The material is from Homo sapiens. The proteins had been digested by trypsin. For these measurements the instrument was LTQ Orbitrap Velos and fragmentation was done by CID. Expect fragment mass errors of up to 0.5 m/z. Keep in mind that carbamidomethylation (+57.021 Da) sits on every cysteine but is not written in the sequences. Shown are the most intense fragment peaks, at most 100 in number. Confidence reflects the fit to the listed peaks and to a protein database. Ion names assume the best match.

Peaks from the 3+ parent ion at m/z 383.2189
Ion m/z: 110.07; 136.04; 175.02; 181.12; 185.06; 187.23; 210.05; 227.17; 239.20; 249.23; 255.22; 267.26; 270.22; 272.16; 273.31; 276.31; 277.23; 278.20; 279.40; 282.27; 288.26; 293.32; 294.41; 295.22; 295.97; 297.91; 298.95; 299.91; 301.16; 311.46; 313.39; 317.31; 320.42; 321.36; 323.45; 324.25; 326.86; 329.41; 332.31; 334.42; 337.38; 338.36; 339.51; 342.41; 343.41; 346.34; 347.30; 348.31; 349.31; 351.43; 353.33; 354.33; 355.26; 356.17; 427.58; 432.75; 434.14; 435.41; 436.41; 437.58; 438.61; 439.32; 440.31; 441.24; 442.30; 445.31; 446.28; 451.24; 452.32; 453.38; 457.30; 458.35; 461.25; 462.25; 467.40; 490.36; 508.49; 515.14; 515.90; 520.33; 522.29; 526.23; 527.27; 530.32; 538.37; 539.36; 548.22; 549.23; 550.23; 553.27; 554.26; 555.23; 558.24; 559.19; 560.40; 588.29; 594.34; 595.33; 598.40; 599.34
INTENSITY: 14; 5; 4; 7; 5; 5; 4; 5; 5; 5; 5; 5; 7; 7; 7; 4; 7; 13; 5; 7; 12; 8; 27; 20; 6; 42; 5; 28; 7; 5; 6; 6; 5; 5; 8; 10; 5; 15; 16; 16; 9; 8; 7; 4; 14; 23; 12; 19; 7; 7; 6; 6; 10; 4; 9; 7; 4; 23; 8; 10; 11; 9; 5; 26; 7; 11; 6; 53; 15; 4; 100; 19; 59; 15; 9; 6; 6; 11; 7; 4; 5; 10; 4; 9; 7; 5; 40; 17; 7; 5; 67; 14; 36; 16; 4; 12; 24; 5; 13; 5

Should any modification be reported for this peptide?
Yes. To be listed: a heavy SILAC label on R1 and a heavy SILAC label on R8.

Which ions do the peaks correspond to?
181.12 y1 +R[Label:13C(6)] | 457.30 y3 +YI | 594.34 y4 +H | 297.91 y4++ | 278.20 b2 +R[Label:13C(6)]D | 441.24 b3 +Y | 554.26 b4 +L | 346.34 b5++ +H | 439.32 y3-H2O | 110.07 imm(H) | 136.04 imm(Y) | 442.30 b3 isotope | 458.35 y3 isotope | 555.23 b4 isotope | 595.33 y4 isotope

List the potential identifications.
{"R[Label:13C(6)]DYLHYIR[Label:13C(6)]": "99%"}

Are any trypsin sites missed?
No missed cleavages.

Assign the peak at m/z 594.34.
The peak at m/z 594.34 is the ion y4, which here means the last 4 residues (HYIR), charge 1+.